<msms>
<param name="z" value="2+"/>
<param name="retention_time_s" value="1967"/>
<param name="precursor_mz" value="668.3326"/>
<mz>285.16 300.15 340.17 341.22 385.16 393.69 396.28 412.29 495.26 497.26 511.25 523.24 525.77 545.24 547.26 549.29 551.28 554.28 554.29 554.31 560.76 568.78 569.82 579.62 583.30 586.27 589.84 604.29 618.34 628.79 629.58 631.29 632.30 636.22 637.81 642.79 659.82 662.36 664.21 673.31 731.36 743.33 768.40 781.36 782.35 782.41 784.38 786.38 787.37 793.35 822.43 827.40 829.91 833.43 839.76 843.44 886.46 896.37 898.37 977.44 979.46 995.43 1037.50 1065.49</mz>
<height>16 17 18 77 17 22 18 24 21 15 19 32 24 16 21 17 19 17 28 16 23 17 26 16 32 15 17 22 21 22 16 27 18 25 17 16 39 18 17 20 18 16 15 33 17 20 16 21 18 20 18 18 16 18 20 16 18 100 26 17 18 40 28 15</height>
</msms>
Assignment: LNLVN(+0.98)GGGDAYNK
Match confidence: moderate, 65%
Observed mass: 1334.651 Da
Matched peaks:
  341.22 b(3)
  495.26 y(4)
  659.82 precursor-NH3^2+
  781.36 y(8)
  896.37 y(9)
  977.44 y(10)-H2O
  995.43 y(10)

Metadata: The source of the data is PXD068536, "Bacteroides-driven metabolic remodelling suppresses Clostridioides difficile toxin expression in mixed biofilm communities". Origin (species): Phocaeicola dorei CL02T00C15. Biofilms in SAB+ medium under anaerobic conditions; tryptic digestion; label-free nanoLC (C18 PepSep) coupled to timsTOF Pro in DDA-PASEF mode. Sample details: strain: CL02T00C15; medium: SAB+ broth. Proteins were digested with trypsin. The experiment used timsTOF Pro as its mass spectrometer.